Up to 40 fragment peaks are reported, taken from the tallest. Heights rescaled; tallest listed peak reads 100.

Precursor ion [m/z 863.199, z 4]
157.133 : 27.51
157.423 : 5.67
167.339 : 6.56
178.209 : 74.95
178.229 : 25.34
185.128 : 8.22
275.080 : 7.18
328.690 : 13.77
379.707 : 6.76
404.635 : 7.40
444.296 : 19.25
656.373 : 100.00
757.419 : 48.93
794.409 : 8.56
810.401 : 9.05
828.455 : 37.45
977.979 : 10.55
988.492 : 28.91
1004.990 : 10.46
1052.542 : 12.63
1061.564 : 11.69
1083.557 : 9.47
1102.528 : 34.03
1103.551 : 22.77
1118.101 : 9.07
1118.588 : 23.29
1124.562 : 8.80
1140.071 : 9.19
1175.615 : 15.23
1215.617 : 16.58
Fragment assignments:
  444.296 y4
  656.373 y6
  328.690 y6²⁺
  757.419 y7
  828.455 y8
  988.492 y9
  1102.528 y10
  1215.617 y11
  185.128 b2
  794.409 b7
  1004.990 b16²⁺
  1118.101 b18²⁺
  1052.542 b17-H2O²⁺
  157.133 a2
  275.080 int(NC(+57.02))
Matches:
1) ALTEELHQK(+114.04)VSEEAK(+114.04)SILLNC(+57.02)ATPDAVVR	very low

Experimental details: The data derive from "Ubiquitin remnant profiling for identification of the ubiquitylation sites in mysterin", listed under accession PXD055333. Species sampled: Homo sapiens. Experimental condition: strain: HEK293T; material: cells; genotype: mysterin RING finger and RZ finger mutant (H4014N/H4509A) overexpression; extract: K-ε-GG ubiquitin remnant peptide enrichment. For digestion, trypsin was used. The peptide ions were fragmented by HCD; the mass spectrometer was Orbitrap Fusion Lumos.